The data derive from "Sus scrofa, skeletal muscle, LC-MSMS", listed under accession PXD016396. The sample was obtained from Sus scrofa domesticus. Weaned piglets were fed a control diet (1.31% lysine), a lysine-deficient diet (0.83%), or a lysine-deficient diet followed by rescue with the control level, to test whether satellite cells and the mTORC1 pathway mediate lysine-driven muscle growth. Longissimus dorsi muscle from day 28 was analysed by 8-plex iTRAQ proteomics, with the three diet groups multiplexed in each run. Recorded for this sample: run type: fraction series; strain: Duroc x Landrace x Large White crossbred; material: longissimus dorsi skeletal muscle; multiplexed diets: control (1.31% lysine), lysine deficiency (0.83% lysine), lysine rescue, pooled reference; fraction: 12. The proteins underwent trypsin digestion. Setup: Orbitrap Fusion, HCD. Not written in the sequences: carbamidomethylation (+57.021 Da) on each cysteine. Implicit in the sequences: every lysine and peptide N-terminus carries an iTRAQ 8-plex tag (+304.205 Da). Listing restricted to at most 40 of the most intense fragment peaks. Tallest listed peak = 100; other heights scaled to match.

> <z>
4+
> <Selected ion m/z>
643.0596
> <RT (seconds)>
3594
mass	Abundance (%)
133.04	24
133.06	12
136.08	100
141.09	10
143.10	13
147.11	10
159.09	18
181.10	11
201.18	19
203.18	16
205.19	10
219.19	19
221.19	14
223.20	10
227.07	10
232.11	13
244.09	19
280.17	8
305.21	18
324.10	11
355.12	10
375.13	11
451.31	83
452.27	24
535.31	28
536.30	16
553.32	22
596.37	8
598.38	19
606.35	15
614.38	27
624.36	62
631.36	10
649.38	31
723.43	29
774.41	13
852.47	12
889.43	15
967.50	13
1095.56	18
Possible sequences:
1) FTAVEDQYYCVDCYK	99%
Molecular formula: C101[13C]14H169N25[15N]2O35S2
Theoretical neutral mass: 2568.2126 Da
Error: -1.3 ppm
Intensity explained: 62%
Bond coverage: 10 of 14
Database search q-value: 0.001
Ion assignments: 133.04 [imm(C(cam))], 136.08 [imm(Y)], 244.09 [int(DQ)], 324.10 [int(YC)], 375.13 [int(CVD)], 451.31 [y1], 535.31 [b2-H2O], 553.32 [b2], 596.37 [a3], 606.35 [b3-H2O], 614.38 [y2], 624.36 [b3], 723.43 [b4], 774.41 [y3], 852.47 [b5], 889.43 [y4], 967.50 [b6], 1095.56 [b7]